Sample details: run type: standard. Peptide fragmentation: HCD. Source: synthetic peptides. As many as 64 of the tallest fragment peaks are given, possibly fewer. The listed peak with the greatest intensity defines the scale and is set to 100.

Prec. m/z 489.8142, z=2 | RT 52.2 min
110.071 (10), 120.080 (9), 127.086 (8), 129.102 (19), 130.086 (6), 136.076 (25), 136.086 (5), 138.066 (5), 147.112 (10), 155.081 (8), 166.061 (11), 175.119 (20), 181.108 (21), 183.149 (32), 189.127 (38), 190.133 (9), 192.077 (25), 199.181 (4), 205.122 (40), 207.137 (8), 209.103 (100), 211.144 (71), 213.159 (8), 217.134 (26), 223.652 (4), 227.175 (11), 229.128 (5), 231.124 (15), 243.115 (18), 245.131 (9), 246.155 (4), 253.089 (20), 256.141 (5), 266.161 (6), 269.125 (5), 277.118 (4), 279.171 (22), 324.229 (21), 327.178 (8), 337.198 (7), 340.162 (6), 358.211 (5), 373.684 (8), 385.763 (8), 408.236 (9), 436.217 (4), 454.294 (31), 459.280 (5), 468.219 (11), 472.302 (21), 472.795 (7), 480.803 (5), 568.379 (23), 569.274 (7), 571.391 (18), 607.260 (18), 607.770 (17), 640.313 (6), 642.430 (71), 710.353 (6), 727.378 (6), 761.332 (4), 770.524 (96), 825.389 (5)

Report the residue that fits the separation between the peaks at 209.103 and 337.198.
A residue mass of 128.095, that of lysine (K), matches the observed gap of 128.095.

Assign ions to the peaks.
y1 +R at 175.119; y2 +A at 246.155; y5 +VLL at 571.391; y6 +A at 642.430; y7 +K at 770.524; y7++ at 385.763; y8++ +H at 454.294; b2 +AH at 209.103; b3 +K at 337.198; b4 +A at 408.236; y2-NH3 at 229.128; a2 at 181.108; precursor-H2O++ at 480.803; imm H at 110.071

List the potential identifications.
AHKAVLLAR [confident]

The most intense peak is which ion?
The ion at m/z 209.103 is b2, corresponding to the first 2 residues (AH), charge 1+.

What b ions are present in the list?
b2, b3 and b4.